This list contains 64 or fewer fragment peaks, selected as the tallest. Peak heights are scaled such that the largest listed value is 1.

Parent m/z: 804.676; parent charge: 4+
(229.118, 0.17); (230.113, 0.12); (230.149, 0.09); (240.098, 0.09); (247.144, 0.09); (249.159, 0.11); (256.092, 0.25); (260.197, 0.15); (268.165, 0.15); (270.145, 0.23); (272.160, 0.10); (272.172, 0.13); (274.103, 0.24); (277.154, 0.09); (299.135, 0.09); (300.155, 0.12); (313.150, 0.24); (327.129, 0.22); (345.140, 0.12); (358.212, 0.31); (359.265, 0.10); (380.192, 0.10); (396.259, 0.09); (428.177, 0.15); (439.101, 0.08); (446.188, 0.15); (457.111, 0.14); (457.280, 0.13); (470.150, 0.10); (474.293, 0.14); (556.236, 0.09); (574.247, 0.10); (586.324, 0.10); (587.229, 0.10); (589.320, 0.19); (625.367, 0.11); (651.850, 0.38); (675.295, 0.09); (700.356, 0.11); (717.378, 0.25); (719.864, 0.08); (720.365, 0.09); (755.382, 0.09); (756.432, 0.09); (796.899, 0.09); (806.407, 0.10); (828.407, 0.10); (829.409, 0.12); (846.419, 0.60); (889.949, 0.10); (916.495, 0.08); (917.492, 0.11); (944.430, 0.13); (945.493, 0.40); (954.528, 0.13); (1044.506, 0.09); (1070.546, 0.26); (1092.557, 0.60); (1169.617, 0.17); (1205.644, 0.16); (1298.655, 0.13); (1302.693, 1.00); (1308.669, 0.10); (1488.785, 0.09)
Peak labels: 260.197 y2; 359.265 y3; 474.293 y4; 589.320 y5; 717.378 y6; 846.419 y7; 945.493 y8; 1092.557 y9; 1205.644 y10; 1302.693 y11; 651.850 y11 2+; 1488.785 y13; 274.103 b3; 345.140 b4; 446.188 b5; 574.247 b7; 675.295 b8; 1070.546 b12; 1169.617 b13; 1298.655 b14; 700.356 b15 2+; 828.407 y7-H2O; 256.092 b3-H2O; 327.129 b4-H2O; 428.177 b5-H2O; 556.236 b7-H2O; 719.864 b16-H2O 2+; 755.382 b17-H2O 2+; 229.118 internal VE; 230.113 internal ATG; 230.149 internal TK; 247.144 internal FV; 268.165 internal PAV; 272.160 internal ATV; 358.212 internal PLF; 396.259 internal KPAV; 457.280 internal VPLF; 586.324 internal PLFVE; 720.365 b16-H2O 2+ 13C
Call: GDTATGATKPAVVETGATVSVPLFVEQDDVIK (confidence 99%)
Modified residues: none
Formula: C141H231N35O50
Monoisotopic mass: 3214.6609 Da
Explained intensity: 73%
Backbone bonds with an ion: 20 of 31
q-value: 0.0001
From protein: Elongation factor P (efp, C7GF78)
Taxon: Roseburia intestinalis
Order not fixed by the main ion series: G1-T3, G6-A7, K9-V12, G16-V19, S20-V21, I31-K32

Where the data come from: Derived from Roseburia intestinalis L1-82. Recorded for this sample: strain: L1-82; genome: PRJNA30005; medium: YCFA with 0.5% glucose; time: mid-exponential phase. Proteins were proteolysed with trypsin. The instrument in this experiment was Q Exactive; ions were fragmented by HCD.